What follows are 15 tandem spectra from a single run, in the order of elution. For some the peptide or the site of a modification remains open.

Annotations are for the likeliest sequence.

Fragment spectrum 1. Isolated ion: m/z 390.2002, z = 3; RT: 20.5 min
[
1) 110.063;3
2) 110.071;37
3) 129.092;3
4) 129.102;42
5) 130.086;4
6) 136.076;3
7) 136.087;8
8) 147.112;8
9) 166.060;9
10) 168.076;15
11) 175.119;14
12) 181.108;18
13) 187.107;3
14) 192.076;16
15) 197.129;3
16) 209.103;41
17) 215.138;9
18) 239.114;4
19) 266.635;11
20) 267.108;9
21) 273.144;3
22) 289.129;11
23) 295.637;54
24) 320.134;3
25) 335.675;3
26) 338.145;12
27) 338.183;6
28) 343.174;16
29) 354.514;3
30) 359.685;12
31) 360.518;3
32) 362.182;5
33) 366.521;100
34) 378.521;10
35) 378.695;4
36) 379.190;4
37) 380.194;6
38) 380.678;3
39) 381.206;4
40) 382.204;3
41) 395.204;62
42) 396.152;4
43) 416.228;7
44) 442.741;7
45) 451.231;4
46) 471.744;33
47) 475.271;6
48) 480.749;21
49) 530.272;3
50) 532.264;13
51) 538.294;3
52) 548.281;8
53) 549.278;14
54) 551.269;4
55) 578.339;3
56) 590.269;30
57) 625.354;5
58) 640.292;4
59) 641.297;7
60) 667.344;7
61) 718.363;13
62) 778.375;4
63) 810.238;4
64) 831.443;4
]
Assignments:
* 366.521 = y8^3+
* 395.204 = y3
* 209.103 = b2
* 110.071 = immonium H
* 471.744 = y7-18^2+
* 480.749 = y7^2+
* 181.108 = a2
* 175.119 = y1
* 549.278 = y8^2+
* 532.264 = y4
* 718.363 = y5
* 359.685 = y5^2+
* 338.145 = b3
* 266.635 = y4^2+
* 267.108 = internal HE
* 416.228 = y6^2+
* 380.194 = internal HEI
* 338.183 = y2
* 362.182 = internal HEI-18
* 378.695 = b6-18^2+
* 831.443 = y6
* 451.231 = b4
* 239.114 = internal HE-28
* 136.076 = immonium Y
* 320.134 = b3-18
Peptide call: AHEIK(cm)HGYR (fair)

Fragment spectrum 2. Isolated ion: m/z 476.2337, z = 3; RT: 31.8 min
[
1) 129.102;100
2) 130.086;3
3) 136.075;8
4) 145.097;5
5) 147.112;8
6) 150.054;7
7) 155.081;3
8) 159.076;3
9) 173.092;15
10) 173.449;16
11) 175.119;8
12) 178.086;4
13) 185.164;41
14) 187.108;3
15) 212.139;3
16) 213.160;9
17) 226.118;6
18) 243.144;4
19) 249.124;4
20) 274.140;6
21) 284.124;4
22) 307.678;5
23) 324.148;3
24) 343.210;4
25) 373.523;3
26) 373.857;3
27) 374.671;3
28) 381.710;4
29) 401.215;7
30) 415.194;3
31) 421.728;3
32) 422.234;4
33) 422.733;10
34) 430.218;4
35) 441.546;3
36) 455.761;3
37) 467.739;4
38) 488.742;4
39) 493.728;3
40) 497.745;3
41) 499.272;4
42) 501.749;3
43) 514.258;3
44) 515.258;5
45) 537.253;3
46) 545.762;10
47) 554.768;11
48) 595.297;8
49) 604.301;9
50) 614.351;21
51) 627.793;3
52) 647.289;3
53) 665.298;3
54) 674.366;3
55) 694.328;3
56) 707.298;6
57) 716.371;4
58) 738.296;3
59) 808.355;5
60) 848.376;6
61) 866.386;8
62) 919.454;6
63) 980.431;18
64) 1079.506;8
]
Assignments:
* 129.102 = y1-18
* 614.351 = y6
* 147.112 = y1
* 919.454 = y9
* 307.678 = y6^2+
* 324.148 = b7-18^2+
* 665.298 = b7
* 130.086 = y1-17
* 647.289 = b7-18
* 159.076 = b2
Peptide call: GTPHNSAM(ox)PGEIAK at M+1 (fair)

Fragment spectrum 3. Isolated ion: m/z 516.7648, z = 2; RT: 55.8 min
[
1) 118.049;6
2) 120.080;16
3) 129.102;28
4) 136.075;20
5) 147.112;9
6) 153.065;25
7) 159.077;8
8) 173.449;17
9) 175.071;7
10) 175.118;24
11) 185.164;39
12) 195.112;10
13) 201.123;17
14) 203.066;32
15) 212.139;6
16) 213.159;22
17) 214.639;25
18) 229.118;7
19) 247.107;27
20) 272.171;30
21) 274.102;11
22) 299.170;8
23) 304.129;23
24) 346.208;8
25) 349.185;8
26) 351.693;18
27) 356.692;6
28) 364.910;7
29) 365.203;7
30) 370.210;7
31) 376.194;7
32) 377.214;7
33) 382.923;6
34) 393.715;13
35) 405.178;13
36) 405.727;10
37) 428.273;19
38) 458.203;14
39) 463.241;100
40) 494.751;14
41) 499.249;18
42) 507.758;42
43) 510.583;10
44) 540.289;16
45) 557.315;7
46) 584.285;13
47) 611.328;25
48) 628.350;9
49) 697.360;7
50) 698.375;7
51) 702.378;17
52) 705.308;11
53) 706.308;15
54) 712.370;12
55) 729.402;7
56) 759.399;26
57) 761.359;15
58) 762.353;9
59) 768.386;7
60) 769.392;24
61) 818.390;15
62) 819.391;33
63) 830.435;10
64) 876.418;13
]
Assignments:
* 507.758 = parent-18^2+
* 272.171 = y2
* 247.107 = b2
* 611.328 = y5-17
* 175.118 = y1
* 769.392 = y7-17
* 304.129 = b3
* 428.273 = y3
* 540.289 = y4-17
* 120.080 = immonium F
* 761.359 = b7
* 458.203 = b5-18
* 393.715 = y7^2+
* 405.178 = b4
* 712.370 = y6-17
* 628.350 = y5
* 365.203 = y6^2+
* 557.315 = y4
* 729.402 = y6
* 356.692 = y6-17^2+
Peptide call: (fo)-FAGTAERPR (good)
Elemental formula: C44H69N15O14 | Share of listed intensity explained: 33% | Bonds covered: 7 of 8 | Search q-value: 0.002 | Order not shown by the fragments: F1-A2

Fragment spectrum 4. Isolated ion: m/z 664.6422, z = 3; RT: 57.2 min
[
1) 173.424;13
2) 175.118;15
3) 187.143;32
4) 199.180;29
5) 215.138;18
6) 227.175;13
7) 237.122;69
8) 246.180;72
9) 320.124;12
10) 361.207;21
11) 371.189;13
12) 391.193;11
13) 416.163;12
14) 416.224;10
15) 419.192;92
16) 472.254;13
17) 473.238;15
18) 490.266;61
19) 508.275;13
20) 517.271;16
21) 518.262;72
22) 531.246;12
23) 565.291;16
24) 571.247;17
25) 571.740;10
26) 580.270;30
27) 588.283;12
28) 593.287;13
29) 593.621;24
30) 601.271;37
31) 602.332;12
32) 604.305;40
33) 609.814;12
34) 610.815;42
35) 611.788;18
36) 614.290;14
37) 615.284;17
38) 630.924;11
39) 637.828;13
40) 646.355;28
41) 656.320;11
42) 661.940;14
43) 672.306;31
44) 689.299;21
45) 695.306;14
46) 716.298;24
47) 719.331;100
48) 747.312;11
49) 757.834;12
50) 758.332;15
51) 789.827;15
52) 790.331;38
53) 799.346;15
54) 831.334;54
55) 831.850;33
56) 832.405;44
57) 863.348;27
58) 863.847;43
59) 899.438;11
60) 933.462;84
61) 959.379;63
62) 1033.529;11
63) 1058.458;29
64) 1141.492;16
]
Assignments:
* 719.331 = y7
* 933.462 = y9
* 959.379 = b8
* 831.334 = b7
* 832.405 = y8
* 604.305 = y6
* 601.271 = b5
* 1058.458 = b9
* 716.298 = b6
* 571.247 = b10-18^2+
* 517.271 = y5
* 1141.492 = b10-18
* 175.118 = y1
* 416.163 = b7^2+
* 571.740 = b10-17^2+
Peptide call: NRDNTDDQVTIDSAEAAR at M+1 (firm)
Elemental formula: C77H127N27O35 | Share of listed intensity explained: 32% | Bonds covered: 10 of 17 | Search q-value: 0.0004 | Order not shown by the fragments: N1-T5, A14-A17

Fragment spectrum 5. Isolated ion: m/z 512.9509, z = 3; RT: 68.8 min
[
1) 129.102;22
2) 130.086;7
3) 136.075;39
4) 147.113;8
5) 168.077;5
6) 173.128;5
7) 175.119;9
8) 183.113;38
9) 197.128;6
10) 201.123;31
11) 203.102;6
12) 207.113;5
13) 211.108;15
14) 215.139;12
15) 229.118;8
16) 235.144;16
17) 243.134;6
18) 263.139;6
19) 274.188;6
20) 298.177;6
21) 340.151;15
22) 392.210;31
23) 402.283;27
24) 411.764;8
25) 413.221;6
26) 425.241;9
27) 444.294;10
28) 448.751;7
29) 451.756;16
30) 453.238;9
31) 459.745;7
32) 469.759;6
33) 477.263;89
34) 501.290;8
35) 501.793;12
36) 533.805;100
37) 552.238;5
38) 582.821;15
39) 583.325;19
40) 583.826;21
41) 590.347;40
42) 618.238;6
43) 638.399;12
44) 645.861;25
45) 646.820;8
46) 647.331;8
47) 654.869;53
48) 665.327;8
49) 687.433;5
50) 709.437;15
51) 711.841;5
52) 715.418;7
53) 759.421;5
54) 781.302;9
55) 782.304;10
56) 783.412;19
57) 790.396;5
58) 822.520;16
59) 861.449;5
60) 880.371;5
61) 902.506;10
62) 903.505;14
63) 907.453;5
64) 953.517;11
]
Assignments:
* 533.805 = y9^2+
* 477.263 = y8^2+
* 654.869 = y11^2+
* 590.347 = y10^2+
* 201.123 = a2
* 392.210 = y6^2+
* 402.283 = y3
* 645.861 = y11-18^2+
* 129.102 = y1-18
* 783.412 = y6
* 211.108 = b2-18
* 340.151 = b3-18
* 215.139 = internal EI-28
* 953.517 = y8
* 453.238 = b4-18
* 229.118 = b2
* 147.113 = y1
* 130.086 = y1-17
* 448.751 = y7^2+
* 243.134 = internal EI
Peptide call: EVEIIGIHEDVRK (firm)
Elemental formula: C67H113N19O22 | Share of listed intensity explained: 55% | Bonds covered: 8 of 12 | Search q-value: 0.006 | Order not shown by the fragments: E1-V2, H8-D10, V11-R12

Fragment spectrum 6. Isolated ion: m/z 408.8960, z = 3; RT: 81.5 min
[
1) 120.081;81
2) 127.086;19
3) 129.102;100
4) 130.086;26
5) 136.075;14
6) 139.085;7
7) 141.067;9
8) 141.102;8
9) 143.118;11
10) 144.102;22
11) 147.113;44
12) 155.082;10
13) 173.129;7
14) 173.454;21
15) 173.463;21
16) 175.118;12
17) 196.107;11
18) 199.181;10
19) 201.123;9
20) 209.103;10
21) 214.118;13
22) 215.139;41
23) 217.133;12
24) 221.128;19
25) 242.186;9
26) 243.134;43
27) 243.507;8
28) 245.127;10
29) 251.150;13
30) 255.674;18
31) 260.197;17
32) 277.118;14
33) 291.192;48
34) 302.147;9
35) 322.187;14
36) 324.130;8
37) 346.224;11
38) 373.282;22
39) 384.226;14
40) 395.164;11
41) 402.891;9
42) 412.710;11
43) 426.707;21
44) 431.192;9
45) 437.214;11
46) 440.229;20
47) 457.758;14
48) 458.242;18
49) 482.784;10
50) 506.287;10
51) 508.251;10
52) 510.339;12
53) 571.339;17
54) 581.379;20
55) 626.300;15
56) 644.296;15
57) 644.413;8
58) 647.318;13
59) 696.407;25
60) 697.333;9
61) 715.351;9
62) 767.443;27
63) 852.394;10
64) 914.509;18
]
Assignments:
* 129.102 = a1
* 120.081 = immonium F
* 291.192 = y5^2+
* 147.113 = y1
* 767.443 = y7
* 130.086 = y1-17
* 696.407 = y6
* 373.282 = y3
* 426.707 = b8^2+
* 440.229 = b4-18
* 581.379 = y5
* 127.086 = internal GP-28
* 458.242 = b4
* 914.509 = y8
* 255.674 = y4^2+
* 260.197 = y2
* 626.300 = b6-18
* 644.296 = b6
* 457.758 = y8^2+
* 384.226 = y7^2+
* 322.187 = internal AHL
* 214.118 = b2
* 251.150 = internal HL
* 217.133 = internal PF-28
* 510.339 = y4
* 196.107 = b2-18
* 437.214 = internal DAHL
* 245.127 = internal PF
* 155.082 = internal GP
* 506.287 = y9^2+
* 209.103 = internal AH
* 852.394 = b8
* 402.891 = parent-18^3+
* 431.192 = internal PFAD
* 715.351 = b7
* 697.333 = b7-18
* 242.186 = y2-18
* 324.130 = internal DAH
Peptide call: (fo)-KGPFADAHLLK (good)
Elemental formula: C57H89N15O15 | Share of listed intensity explained: 67% | Bonds covered: 9 of 10 | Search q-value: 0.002 | Order not shown by the fragments: K1-G2

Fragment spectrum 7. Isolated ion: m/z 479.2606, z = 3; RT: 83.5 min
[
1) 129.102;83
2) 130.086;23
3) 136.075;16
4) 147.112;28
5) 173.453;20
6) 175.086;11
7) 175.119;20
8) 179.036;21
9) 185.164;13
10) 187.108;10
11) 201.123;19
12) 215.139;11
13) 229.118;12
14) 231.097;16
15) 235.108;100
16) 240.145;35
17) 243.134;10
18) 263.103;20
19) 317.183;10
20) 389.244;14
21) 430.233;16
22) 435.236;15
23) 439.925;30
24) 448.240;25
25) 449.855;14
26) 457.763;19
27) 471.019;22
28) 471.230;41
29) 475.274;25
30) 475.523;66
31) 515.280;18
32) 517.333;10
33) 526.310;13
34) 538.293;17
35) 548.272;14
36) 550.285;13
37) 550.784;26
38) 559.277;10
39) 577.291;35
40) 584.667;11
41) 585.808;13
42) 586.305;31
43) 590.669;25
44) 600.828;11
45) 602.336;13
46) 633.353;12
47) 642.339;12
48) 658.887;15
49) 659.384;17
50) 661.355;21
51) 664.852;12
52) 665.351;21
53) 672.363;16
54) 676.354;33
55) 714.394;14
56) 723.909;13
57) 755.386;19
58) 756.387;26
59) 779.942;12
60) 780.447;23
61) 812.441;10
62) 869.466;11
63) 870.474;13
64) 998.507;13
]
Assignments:
* 129.102 = y1-18
* 676.354 = y6
* 147.112 = y1
* 448.240 = y4
* 130.086 = y1-17
* 661.355 = b5
* 430.233 = y4-18
* 548.272 = b4
* 559.277 = y5-18
Peptide call: FVK(cm)DIVVETAEK (fair)

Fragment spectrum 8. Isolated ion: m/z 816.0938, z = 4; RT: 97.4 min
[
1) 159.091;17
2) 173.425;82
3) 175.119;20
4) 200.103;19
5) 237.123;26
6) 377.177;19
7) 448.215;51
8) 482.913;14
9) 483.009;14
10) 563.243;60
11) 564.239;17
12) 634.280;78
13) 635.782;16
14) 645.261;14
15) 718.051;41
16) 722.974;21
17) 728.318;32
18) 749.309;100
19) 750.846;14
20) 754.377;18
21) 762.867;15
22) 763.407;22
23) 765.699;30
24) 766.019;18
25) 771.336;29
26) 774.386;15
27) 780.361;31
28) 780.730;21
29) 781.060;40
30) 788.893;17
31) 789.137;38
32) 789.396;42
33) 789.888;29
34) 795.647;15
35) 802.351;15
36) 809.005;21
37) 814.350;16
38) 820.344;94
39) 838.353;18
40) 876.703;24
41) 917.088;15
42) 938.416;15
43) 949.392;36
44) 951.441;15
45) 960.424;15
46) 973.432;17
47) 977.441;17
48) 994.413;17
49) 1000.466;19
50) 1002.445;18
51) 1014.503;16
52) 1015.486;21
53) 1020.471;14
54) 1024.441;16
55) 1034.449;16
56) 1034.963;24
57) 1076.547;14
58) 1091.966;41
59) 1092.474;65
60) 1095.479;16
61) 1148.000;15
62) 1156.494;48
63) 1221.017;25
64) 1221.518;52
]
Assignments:
* 749.309 = y7
* 820.344 = y8
* 634.280 = y6
* 1092.474 = b17^2+ isotope
* 563.243 = y5
* 1221.518 = b19^2+ isotope
* 448.215 = y4
* 1156.494 = b18^2+
* 1091.966 = b17^2+
* 949.392 = y9
* 728.318 = b17^3+
* 771.336 = b18^3+
* 237.123 = a2
* 1221.017 = b19^2+
* 1015.486 = b8
* 175.119 = y1
* 377.177 = y3
* 977.441 = b15^2+
* 814.350 = b19^3+
* 1034.449 = b16^2+
* 645.261 = b5
Peptide call: TYHNELEKDFREFEDNDEEADADASDR at M+1 (firm)
Elemental formula: C135H194N38O57 | Share of listed intensity explained: 48% | Bonds covered: 13 of 26 | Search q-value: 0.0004 | Order not shown by the fragments: T1-E5, L6-K8, D9-D15, S25-D26

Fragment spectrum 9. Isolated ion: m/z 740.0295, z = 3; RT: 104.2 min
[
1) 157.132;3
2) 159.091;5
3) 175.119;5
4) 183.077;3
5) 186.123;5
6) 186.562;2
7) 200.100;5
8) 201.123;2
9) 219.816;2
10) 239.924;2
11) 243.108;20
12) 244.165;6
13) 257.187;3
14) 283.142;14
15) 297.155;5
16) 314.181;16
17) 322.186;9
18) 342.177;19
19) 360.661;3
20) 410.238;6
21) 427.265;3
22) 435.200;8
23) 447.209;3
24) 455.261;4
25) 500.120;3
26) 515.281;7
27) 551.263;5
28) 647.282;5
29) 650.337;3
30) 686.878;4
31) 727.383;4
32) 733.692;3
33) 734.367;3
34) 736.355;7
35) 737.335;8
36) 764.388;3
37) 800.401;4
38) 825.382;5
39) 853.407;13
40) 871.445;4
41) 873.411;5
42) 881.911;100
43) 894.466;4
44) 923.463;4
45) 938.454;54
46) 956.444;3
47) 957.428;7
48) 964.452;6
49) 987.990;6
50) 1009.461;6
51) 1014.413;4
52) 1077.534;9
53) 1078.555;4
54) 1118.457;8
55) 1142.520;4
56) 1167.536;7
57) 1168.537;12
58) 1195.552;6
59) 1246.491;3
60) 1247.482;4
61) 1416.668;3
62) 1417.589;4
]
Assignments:
* 881.911 = y16^2+
* 938.454 = y17^2+
* 243.108 = b3
* 342.177 = b4
* 314.181 = a4
* 853.407 = y15^2+
* 435.200 = y3
* 515.281 = y8^2+
* 987.990 = y18^2+
* 647.282 = y5
* 175.119 = y1
* 455.261 = b5
* 427.265 = a5
* 733.692 = parent-18^3+
Peptide call: AGNVIGGGDFANDRIIPDC[+58.0055]VR at M+1 (good)

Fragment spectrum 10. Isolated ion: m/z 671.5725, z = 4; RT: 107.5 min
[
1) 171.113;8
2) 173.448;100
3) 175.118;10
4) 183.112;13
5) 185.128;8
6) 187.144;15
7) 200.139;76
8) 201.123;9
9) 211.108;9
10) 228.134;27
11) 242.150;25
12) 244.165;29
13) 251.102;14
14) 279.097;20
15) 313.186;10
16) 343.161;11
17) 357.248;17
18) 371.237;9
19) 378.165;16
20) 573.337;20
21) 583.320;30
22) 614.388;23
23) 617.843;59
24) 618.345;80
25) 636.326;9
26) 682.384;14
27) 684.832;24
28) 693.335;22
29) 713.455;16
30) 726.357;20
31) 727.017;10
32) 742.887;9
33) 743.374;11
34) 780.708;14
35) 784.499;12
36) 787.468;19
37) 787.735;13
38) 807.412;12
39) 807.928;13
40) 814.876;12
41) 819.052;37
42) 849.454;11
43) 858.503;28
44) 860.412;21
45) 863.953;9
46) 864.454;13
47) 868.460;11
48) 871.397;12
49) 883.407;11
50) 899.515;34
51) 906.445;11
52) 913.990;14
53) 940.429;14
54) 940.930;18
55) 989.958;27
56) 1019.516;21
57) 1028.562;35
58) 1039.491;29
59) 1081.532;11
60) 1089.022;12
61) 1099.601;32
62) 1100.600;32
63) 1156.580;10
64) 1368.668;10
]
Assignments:
* 200.139 = a2
* 819.052 = y21^3+
* 1039.491 = y18^2+
* 858.503 = y8
* 228.134 = b2
* 989.958 = y17^2+
* 684.832 = y12^2+
* 693.335 = y18^3+
* 1019.516 = y9
* 573.337 = y5
* 726.357 = y19^3+
* 787.468 = y7
* 940.930 = y16^2+ isotope
* 378.165 = internal DYV
* 780.708 = y20^3+
* 940.429 = y16^2+
* 1089.022 = y19^2+
* 814.876 = y14^2+
* 343.161 = b3
* 883.407 = y15^2+
* 175.118 = y1
* 1156.580 = y10
* 1368.668 = y12
* 313.186 = internal VVN
* 211.108 = b2-17
Peptide call: NLDYVVVNHMEPDHC[+58.0055]ATLGEIVR at M+1 (good)

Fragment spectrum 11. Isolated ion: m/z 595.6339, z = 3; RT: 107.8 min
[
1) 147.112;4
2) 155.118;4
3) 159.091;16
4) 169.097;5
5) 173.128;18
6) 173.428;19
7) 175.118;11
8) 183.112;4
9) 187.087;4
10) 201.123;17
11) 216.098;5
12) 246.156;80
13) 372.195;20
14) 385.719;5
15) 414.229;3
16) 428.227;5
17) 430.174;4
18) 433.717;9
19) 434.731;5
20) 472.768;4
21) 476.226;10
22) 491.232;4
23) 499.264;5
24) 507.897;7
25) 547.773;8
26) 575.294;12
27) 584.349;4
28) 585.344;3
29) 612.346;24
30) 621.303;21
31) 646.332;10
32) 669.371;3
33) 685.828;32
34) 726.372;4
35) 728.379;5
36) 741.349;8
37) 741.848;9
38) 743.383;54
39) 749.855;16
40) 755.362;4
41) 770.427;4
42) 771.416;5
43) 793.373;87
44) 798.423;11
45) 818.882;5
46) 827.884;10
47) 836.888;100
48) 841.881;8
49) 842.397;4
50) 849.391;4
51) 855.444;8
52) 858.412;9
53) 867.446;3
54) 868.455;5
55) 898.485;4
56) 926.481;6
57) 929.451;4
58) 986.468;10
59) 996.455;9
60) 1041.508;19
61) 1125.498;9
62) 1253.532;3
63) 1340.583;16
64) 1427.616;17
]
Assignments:
* 743.383 = y6
* 612.346 = b6
* 372.195 = y6^2+
* 1041.508 = b10
* 159.091 = immonium W
* 575.294 = y4
* 798.423 = b7
* 175.118 = y1
* 646.332 = y5
* 986.468 = y9
* 476.226 = y3
* 858.412 = y7
* 741.848 = y13-17^2+
* 855.444 = b8
* 926.481 = b9
* 499.264 = b5
* 428.227 = b8^2+
* 430.174 = internal WGAD
* 898.485 = a9
* 770.427 = a7
* 929.451 = y8
* 584.349 = a6
Peptide call: AGRDVLWGADPAVWDR at M+1 (firm)
Elemental formula: C80H118N24O23 | Share of listed intensity explained: 31% | Bonds covered: 10 of 15 | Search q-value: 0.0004 | Order not shown by the fragments: A1-V5, W14-D15

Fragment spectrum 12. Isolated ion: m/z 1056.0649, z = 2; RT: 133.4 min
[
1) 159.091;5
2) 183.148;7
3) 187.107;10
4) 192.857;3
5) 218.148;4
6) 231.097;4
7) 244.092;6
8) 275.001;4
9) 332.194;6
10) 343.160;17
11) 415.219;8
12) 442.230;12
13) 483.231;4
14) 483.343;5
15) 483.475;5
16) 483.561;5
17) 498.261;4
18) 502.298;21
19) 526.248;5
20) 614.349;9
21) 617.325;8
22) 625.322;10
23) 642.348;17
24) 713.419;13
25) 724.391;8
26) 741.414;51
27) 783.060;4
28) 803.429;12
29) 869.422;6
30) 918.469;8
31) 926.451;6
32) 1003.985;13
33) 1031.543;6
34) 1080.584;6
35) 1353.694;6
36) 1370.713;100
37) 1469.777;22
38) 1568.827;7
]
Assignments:
* 1370.713 = y13
* 741.414 = b6
* 1469.777 = y14
* 502.298 = y5
* 343.160 = internal DQV
* 642.348 = b5
* 713.419 = a6
* 803.429 = y8
* 442.230 = internal DQVV
* 187.107 = internal SV
* 625.322 = b5-17
* 614.349 = a5
* 617.325 = y6
* 415.219 = b3
* 724.391 = b6-17
* 918.469 = y9
* 1568.827 = y15
* 1031.543 = y10
* 244.092 = internal DQ
* 332.194 = y3
* 1353.694 = y13-17
* 1080.584 = b9
* 526.248 = b4-17
* 218.148 = y2
Peptide call: K(cm)IDQVVPEIIDSVDGLNAK (fair)

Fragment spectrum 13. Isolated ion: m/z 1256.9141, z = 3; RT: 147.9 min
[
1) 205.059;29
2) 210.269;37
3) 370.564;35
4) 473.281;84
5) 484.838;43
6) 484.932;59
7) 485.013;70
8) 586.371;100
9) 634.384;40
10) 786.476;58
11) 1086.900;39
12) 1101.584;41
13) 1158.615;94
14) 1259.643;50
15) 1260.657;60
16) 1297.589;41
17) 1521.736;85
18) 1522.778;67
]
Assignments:
* 586.371 = y5
* 1158.615 = y11
* 1521.736 = y14
* 473.281 = y4
* 1260.657 = y12 isotope
* 786.476 = y7
* 1259.643 = y12
* 1101.584 = y10
Peptide call: GNYTSKC[+58.0055]DTSSAAFQSAEAGLVDFTGDEASILGQIR at M+1 (tentative); alternatively GN[+0.9840]YTSKC[+58.0055]DTSSAAFQSAEAGLVDFTGDEASILGQIR (speculative)
A deamidated peptide is hard to tell from a heavier isotope of the unmodified one.

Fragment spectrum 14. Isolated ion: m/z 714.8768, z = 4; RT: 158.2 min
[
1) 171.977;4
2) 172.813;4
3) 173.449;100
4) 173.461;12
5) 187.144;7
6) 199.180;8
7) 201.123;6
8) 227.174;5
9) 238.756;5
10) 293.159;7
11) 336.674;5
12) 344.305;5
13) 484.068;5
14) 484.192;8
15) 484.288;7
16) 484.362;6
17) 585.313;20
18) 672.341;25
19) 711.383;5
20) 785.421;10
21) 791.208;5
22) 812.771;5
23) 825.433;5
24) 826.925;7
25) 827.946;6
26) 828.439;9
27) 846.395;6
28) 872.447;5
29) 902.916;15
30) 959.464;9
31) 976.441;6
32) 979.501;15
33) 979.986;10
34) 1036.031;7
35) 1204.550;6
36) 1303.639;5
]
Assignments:
* 672.341 = y6
* 585.313 = y5
* 979.501 = b17^2+
* 785.421 = y7
* 293.159 = y5^2+
* 1036.031 = b18^2+
* 846.395 = b7
* 827.946 = y15^2+
* 336.674 = y6^2+
Peptide call: LNKC[+58.0055]DITLELAEEALKDIISPNAQR at M+1 (good)

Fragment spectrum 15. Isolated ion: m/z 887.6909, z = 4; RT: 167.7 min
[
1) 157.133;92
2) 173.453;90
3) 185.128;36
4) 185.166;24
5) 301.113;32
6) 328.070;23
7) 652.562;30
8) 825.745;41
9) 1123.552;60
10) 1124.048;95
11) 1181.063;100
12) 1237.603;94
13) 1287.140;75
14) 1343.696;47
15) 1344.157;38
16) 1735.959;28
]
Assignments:
* 1181.063 = y21^2+
* 1124.048 = y20^2+ isotope
* 1237.603 = y22^2+
* 157.133 = a2
* 1287.140 = y23^2+
* 1123.552 = y20^2+
* 1343.696 = y24^2+
* 185.128 = b2
* 301.113 = internal NDA
Peptide call: AINDAFTEIVIN(deam)GESDVQGILDKYHNTIEEAK (tentative)

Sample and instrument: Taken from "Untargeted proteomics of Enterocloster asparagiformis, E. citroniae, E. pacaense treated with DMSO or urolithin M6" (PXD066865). The protein sample was treated with trypsin for digestion. Mass spectrometer: Orbitrap Fusion.